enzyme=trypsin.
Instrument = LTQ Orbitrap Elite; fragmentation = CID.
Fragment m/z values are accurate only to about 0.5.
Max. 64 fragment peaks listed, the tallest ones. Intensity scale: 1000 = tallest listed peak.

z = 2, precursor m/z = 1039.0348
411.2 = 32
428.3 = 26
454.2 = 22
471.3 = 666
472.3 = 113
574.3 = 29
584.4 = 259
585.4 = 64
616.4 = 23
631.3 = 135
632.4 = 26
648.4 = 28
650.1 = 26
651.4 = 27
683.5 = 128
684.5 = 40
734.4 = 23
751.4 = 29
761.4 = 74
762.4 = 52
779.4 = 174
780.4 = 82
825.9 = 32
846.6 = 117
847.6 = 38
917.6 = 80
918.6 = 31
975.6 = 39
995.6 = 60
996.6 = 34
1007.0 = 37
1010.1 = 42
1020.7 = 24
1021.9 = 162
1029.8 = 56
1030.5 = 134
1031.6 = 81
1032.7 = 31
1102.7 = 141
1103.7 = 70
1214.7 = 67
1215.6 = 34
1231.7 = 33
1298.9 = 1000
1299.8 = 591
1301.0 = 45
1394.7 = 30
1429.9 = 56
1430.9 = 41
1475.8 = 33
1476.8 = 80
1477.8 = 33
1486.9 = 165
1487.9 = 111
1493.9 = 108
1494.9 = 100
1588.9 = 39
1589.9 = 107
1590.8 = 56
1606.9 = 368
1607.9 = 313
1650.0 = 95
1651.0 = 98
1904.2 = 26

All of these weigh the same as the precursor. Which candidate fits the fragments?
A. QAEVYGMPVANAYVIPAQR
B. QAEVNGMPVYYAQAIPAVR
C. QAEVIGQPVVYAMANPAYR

Select A (QAEVYGMPVANAYVIPAQR). In terms of matched b and y ions, the counts are 21 for A, 3 for B and 4 for C.

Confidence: 99%
Labelled peaks: 411.2 [b4-NH3], 428.3 [b4], 471.3 [y4], 472.3 [y4 M+1], 574.3 [b5-NH3], 584.4 [y5], 585.4 [y5 M+1], 631.3 [b6-NH3], 632.4 [b6-NH3 M+1], 648.4 [b6], 650.1 [y12^2+], 683.5 [y6], 684.5 [y6 M+1], 751.4 [a7], 761.4 [b7-H2O], 779.4 [b7], 780.4 [b7 M+1], 846.6 [y7], 847.6 [y7 M+1], 917.6 [y8], 918.6 [y8 M+1], 975.6 [b9], 1030.5 [precursor-H2O^2+], 1031.6 [y9], 1032.7 [y9 M+1], 1102.7 [y10], 1103.7 [y10 M+1], 1214.7 [b12-NH3], 1215.6 [b12-NH3 M+1], 1231.7 [b12], 1298.9 [y12], 1299.8 [y12 M+1], 1394.7 [b13], 1429.9 [y13], 1430.9 [y13 M+1], 1475.8 [b14-H2O], 1476.8 [b14-NH3], 1477.8 [b14-NH3 M+1], 1486.9 [y14], 1487.9 [y14 M+1], 1493.9 [b14], 1494.9 [b14 M+1], 1588.9 [b15-H2O], 1589.9 [b15-NH3], 1590.8 [b15-NH3 M+1], 1606.9 [b15], 1607.9 [b15 M+1], 1650.0 [y15], 1651.0 [y15 M+1]